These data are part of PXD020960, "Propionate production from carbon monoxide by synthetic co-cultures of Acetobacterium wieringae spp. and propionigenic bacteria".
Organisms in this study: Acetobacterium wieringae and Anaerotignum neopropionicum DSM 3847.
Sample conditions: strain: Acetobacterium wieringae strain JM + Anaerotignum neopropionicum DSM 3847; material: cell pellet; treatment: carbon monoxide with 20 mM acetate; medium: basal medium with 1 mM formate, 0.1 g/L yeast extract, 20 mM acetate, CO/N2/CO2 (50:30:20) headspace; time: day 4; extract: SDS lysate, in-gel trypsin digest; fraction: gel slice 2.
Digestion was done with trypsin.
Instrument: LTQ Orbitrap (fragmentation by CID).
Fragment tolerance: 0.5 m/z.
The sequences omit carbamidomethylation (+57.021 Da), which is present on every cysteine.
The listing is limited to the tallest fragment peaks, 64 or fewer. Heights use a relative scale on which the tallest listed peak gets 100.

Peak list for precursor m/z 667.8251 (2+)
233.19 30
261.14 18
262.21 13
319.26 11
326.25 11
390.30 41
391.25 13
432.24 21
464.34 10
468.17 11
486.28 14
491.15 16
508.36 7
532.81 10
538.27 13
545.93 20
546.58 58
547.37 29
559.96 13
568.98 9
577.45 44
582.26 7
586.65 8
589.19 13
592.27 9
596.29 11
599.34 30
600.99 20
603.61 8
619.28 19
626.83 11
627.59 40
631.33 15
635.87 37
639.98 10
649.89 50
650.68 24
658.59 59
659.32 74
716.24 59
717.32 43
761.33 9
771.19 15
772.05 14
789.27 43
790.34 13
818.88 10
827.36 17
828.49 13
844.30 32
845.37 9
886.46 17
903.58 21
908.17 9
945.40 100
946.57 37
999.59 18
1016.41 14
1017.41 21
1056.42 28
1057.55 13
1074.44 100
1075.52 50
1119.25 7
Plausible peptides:
- M[Oxidation]IETQGLNIHY, 99%
PTMs: oxidation on M1
Formula: C58H91N15O19S
Calculated monoisotopic mass: 1333.6336 Da
Error: +1.5 ppm
Matched intensity: 56%
Cleavages seen: 9 of 10
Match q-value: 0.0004
Protein: 3-deoxy-7-phosphoheptulonate synthase (aroF, A0A1F2PIE3)
Neutral mass: 1333.636 Da
Specificity: one end was not made by the enzyme
Order not fixed by the main ion series: M1-I2
Peak assignments:
1074.44	y9
945.40	y8
659.32	y5
658.59	prec-H2O++
716.24	y6
1075.52	y9 M+1
577.45	b10++
789.27	b7
390.30	b3
946.57	y8 M+1
844.30	y7
233.19	a2
1056.42	y9-H2O
432.24	y3
619.28	b5
261.14	b2
827.36	y7-NH3
491.15	b4
771.19	b7-H2O
1016.41	b9
1057.55	y9-H2O M+1
790.34	b7 M+1
391.25	b3 M+1
319.26	y2
845.37	y7 M+1